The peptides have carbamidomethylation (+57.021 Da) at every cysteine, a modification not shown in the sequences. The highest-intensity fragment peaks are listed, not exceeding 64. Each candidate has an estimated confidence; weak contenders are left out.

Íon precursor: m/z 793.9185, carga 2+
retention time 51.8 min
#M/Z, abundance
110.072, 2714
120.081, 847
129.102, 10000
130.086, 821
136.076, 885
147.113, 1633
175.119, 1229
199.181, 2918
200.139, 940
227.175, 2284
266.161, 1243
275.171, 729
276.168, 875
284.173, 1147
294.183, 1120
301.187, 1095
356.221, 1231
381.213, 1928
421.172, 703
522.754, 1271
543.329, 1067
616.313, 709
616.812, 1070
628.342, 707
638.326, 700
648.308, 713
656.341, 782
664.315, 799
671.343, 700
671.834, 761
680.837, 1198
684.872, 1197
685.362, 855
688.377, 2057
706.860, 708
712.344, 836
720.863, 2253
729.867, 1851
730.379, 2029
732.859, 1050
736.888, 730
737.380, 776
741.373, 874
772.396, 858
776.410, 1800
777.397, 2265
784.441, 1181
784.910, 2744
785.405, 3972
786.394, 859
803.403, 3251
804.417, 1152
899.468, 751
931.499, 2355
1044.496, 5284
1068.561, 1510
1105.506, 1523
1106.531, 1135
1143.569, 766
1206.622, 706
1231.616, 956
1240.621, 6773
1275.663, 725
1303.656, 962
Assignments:
147.113 → y1
294.183 → y2
381.213 → y3
688.377 → y6
803.403 → y7
931.499 → y8
1068.561 → y9
1231.616 → y10
616.313 → y10++
680.837 → y11++
737.380 → y12++
227.175 → b2
356.221 → b3
656.341 → b5
784.441 → b6
899.468 → b7
1206.622 → b10
720.863 → b12++
129.102 → y1-H2O
130.086 → y1-NH3
671.343 → y6-NH3
671.834 → y11-H2O++
638.326 → b5-H2O
1275.663 → b11-H2O
712.344 → b12-NH3++
199.181 → a2
628.342 → a5
784.910 → precursor-H2O++
785.405 → precursor-NH3++
266.161 → int HK
110.072 → immonium H
120.081 → immonium F
136.076 → immonium Y
616.812 → y10++ iso1
Best candidate: LIEYHKN(deam)GHLSFK
Probability: 99%
PTMs: deamidation on N7
Formula: C74H111N19O20
Calculated monoisotopic mass: 1585.8253 Da
Precursor mass error: -1.8 ppm
Explained intensity: 57%
Protein match: Glucosamine-6-phosphate deaminase 2 (GNPDA2, Q8TDQ7)
Species: Homo sapiens
Order taken from the database: G8-L10

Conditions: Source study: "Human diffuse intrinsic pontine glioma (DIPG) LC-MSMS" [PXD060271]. The origin of the sample is Homo sapiens. Sample conditions: material: cells; extract: anti-Flag immunoprecipitation. Proteolysis was carried out with trypsin. MS instrument: Q Exactive HF | fragmentation: HCD.